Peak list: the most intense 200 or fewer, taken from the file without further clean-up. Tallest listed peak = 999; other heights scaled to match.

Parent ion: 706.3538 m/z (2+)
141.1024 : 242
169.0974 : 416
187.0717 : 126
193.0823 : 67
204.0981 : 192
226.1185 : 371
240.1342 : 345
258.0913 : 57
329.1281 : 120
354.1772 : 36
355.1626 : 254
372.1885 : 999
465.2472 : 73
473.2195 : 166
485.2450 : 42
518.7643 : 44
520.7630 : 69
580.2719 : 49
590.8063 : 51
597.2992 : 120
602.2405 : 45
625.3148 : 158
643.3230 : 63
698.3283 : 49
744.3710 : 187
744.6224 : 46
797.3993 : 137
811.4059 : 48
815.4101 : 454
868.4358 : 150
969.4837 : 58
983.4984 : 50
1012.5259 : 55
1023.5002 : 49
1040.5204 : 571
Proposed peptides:
1) APC[Carbamidomethyl]SKVTAPQPAAN (confidence 0.99)
Modified residues: carbamidomethylation on C3; Explained intensity: 89%; Bond coverage: 7 of 13; Source protein: Calcium-transporting ATPase type 2C member 1 (Atp2c1, Q80XR2); Organism: Mus musculus; Neutral mass: 1410.693 Da
Matched peaks:
204.0981	y2
372.1885	y4
597.2992	y6
169.0974	b2
329.1281	b3
643.3230	b6
744.3710	b7
815.4101	b8
1040.5204	b10
520.7630	b10²⁺
187.0717	y2-NH3
354.1772	y4-H2O
355.1626	y4-NH3
580.2719	y6-NH3
625.3148	b6-H2O
797.3993	b8-H2O
1023.5002	b10-NH3
141.1024	a2
1012.5259	a10
226.1185	PQ internal
240.1342	PAA internal
258.0913	PC[Carbamidomethyl] internal
465.2472	PQPAA internal
473.2195	PC[Carbamidomethyl]SK internal

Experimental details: No protease was added before measurement. Measurements were performed with Q Exactive as the instrument.